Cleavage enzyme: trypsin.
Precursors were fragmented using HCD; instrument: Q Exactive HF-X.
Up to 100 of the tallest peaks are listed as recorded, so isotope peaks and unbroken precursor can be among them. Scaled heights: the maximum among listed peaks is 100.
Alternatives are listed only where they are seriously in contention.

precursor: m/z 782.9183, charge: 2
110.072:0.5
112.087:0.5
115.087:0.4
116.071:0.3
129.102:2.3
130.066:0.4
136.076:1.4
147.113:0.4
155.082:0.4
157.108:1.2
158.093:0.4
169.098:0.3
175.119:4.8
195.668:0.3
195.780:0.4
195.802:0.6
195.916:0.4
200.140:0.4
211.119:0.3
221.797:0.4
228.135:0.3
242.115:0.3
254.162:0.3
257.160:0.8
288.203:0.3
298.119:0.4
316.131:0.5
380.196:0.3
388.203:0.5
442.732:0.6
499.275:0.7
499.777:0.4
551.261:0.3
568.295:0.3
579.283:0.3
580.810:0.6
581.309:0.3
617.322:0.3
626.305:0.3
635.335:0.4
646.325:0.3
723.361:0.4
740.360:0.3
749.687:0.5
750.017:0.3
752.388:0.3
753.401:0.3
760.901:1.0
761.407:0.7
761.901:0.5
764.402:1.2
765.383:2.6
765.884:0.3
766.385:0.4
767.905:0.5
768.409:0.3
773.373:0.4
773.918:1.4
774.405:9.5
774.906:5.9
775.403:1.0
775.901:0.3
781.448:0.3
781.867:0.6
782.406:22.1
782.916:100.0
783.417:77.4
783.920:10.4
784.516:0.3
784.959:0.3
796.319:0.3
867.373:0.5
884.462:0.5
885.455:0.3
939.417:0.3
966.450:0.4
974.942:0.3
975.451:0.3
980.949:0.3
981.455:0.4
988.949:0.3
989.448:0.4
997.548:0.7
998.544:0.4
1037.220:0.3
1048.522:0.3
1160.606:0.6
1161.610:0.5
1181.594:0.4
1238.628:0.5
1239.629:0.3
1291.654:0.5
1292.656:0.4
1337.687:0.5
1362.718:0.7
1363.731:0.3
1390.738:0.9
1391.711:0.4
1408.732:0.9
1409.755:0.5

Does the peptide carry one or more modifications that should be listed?
No reportable modification.

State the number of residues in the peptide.
It has 14 residues.

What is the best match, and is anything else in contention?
{"RAVGPSSTQLYMVR": "confident"}

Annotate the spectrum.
[(112.09, "imm(R-NH3)"), (136.08, "imm(Y)"), (155.08, "internal-GP"), (157.11, "y1-H2O"), (158.09, "y1-NH3"), (175.12, "y1"), (211.12, "b2-NH3"), (228.14, "internal-AVG"), (242.12, "internal-GPS"), (257.16, "y2-NH3"), (388.20, "y3-NH3"), (442.73, "b9^2"), (499.28, "b10^2"), (499.78, "b10^2 iso1"), (551.26, "y4-NH3"), (568.30, "y4"), (580.81, "b11^2"), (581.31, "b11^2 iso1"), (646.33, "b12^2"), (773.92, "parent-H2O^2"), (774.41, "parent-NH3^2"), (774.91, "parent-NH3^2 iso1"), (775.40, "parent-NH3^2 iso2"), (775.90, "parent-NH3^2 iso3"), (782.92, "parent^2"), (783.42, "parent^2 iso1"), (783.92, "parent^2 iso2"), (884.46, "b9"), (997.55, "b10"), (998.54, "b10 iso1"), (1160.61, "b11"), (1161.61, "b11 iso1"), (1181.59, "y10"), (1238.63, "y11"), (1239.63, "y11 iso1"), (1291.65, "b12"), (1292.66, "b12 iso1"), (1337.69, "y12"), (1362.72, "a13"), (1363.73, "a13 iso1"), (1390.74, "b13"), (1391.71, "y13-NH3"), (1408.73, "y13")]

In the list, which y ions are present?
y1, y4, y10, y11, y12 and y13.

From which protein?
Cytoplasmic FMR1-interacting protein 1 (CYFIP1, Q7L576), residues 550 to 563.